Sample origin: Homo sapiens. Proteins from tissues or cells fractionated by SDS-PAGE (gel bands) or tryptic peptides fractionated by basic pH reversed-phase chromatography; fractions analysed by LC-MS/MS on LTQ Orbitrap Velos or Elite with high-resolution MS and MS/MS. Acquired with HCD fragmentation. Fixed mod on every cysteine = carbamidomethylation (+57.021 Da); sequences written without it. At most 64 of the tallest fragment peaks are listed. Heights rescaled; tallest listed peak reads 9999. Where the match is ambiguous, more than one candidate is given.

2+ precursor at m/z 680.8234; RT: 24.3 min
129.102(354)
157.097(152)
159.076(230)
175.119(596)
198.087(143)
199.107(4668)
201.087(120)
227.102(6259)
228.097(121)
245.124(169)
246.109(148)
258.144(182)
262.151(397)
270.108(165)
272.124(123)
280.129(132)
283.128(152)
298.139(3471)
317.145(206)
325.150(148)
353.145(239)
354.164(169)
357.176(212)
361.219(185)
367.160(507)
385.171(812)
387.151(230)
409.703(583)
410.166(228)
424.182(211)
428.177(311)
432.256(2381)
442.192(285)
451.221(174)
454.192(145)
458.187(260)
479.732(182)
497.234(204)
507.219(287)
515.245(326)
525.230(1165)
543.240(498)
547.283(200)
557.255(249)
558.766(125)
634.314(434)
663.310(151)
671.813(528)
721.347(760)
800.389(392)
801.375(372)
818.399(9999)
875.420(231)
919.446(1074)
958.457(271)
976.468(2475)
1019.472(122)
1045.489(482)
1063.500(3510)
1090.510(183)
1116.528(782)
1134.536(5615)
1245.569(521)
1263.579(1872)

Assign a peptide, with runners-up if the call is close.
PEASGTPSSDAVSR
Certainty: 99%

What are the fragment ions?
159.076	int AS
175.119	y1+
199.107	a2+
201.087	int EA
227.102	b2+
228.097	int SGT-H2O
245.124	y2-NH3+
246.109	int SGT
258.144	int AVS
262.151	y2+
272.124	int PSS
280.129	b3-H2O+
298.139	b3+
317.145	int ASGT
357.176	a4+
361.219	y3+
367.160	b4-H2O+
385.171	b4+
387.151	int PSSD
409.703	y8++
424.182	b5-H2O+
432.256	y4+
442.192	b5+
451.221	y9-H2O++
458.187	int PSSDA
479.732	y10-H2O++
515.245	a6+
525.230	b6-H2O+
543.240	b6+
547.283	y5+
557.255	int PSSDAV
558.766	y12-H2O++
634.314	y6+
671.813	precursor-H2O++
721.347	y7+
800.389	y8-H2O+
801.375	y8-NH3+
818.399	y8+
919.446	y9+
958.457	y10-H2O+
976.468	y10+
1045.489	y11-H2O+
1063.500	y11+
1116.528	y12-H2O+
1134.536	y12+
1245.569	y13-H2O+
1263.579	y13+